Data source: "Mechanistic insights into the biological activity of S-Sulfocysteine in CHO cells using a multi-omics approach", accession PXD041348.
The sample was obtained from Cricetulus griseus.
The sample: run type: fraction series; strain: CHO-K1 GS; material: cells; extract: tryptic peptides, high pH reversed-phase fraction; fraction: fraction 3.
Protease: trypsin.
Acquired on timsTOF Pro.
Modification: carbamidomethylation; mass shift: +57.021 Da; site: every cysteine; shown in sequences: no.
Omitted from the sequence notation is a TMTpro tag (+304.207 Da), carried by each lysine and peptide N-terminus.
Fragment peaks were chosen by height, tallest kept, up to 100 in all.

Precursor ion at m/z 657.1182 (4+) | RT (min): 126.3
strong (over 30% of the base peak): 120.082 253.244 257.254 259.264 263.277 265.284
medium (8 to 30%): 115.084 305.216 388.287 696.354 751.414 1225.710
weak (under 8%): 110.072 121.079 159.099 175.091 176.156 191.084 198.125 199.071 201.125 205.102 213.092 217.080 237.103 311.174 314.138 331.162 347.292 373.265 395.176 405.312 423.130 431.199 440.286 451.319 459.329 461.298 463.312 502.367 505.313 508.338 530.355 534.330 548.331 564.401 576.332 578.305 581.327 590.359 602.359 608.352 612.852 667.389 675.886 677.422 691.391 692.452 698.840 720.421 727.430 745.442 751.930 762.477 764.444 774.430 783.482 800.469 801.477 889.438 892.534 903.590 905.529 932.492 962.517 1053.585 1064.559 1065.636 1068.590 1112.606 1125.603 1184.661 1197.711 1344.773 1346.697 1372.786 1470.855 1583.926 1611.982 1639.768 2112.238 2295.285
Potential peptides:
1. FEDPKFEVFDKPQS: 0.90
PTMs: only the fixed ones
Molecular formula: C104[13C]21H188N20[15N]6O34
Monoisotopic mass: 2624.4308 Da
Intensity explained: 19%
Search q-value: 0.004
Stretches of unproven order: F1-E2, P4-K5, V8-K11, P12-S14
Fragment matches:
120.082 → Imm-F
217.080 → y2-NH3
305.216 → tag ion
314.138 → y3-NH3
331.162 → y3
581.327 → b2
696.354 → b3
751.414 → b7(2+)
1197.711 → a5
1225.710 → b5
1372.786 → b6
2295.285 → b11